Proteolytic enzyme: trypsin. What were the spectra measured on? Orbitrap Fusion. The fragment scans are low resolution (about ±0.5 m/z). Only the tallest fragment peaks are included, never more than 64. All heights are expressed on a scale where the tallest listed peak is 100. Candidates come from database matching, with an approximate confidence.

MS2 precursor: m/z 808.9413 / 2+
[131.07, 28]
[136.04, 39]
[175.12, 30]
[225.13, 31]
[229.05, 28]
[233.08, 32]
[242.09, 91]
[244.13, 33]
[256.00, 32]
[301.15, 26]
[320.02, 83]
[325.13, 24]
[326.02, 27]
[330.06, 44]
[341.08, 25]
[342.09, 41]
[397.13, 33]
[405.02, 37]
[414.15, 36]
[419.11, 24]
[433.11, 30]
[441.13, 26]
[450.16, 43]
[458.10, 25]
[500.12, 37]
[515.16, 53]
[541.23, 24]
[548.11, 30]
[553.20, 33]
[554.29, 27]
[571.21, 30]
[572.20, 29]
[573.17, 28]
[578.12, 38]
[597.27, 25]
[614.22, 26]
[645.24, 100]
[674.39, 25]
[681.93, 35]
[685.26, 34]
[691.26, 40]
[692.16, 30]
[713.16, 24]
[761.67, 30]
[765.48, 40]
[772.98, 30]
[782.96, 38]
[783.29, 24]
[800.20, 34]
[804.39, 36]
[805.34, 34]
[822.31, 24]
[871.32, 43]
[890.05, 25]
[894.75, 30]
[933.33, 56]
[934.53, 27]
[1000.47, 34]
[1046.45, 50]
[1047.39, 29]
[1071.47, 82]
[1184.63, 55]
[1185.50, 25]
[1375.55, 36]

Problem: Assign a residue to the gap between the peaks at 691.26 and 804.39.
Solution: The gap is 113.13, which matches leucine or isoleucine (L/I), residue mass 113.08.

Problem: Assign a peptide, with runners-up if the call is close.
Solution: {"LQTEVLELLQSSEK": "secure"}

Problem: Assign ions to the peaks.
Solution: b2 at 242.09 | y8 at 933.33 | y9 at 1046.45 | y4 at 450.16 | y6 at 691.26 | y5 at 578.12 | y12 at 1375.55 | y7 at 804.39 | parent-H2O²⁺ at 800.20 | b5-H2O at 553.20 | b5 at 571.21 | y4-NH3 at 433.11 | y9 isotope at 1047.39 | y8 isotope at 934.53 | b3-NH3 at 326.02 | y8-H2O²⁺ at 458.10 | b3-H2O at 325.13

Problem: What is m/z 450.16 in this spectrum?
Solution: The peak at m/z 450.16 is y4: the last 4 residues (SSEK), charge 1+.

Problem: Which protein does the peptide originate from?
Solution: UDP-N-acetylglucosamine--N-acetylmuramyl-(pentapeptide) pyrophosphoryl-undecaprenol N-acetylglucosamine transferase (murG, Q119X8), residues 331 to 344.